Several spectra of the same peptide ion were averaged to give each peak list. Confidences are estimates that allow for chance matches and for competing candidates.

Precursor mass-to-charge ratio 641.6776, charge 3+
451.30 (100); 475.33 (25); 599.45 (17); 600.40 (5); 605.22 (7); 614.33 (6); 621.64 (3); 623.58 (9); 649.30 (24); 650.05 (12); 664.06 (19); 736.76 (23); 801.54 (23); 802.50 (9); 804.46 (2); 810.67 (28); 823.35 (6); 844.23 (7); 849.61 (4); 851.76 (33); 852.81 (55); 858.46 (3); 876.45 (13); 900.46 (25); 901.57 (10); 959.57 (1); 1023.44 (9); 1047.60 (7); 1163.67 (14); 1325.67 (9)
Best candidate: [iTRAQ8plex]-GIYYVM[Oxidation]DYFK[iTRAQ8plex]
Confidence: 0.99
Modified residues: an iTRAQ 8-plex tag on the N-terminus, oxidation on M6 and an iTRAQ 8-plex tag on K10
Monoisotopic mass: 1922.0109 Da
Share of listed intensity explained: 51%
Bonds covered: 6 of 9
Protein match: Myrosinase 1 (TGG1, P37702)
Protein positions: 399-408
Peak annotations:
* 451.30 = y1
* 475.33 = b2
* 736.76 = b9²⁺
* 801.54 = b4
* 802.50 = b4 iso1
* 858.46 = y4-H2O
* 876.45 = y4
* 900.46 = b5
* 901.57 = b5 iso1
* 1023.44 = y5
* 1047.60 = b6
* 1325.67 = b8

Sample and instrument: organism=Arabidopsis thaliana. Ion dissociation was performed by CID. Fragments were measured at unit resolution, so match them within 0.5 m/z.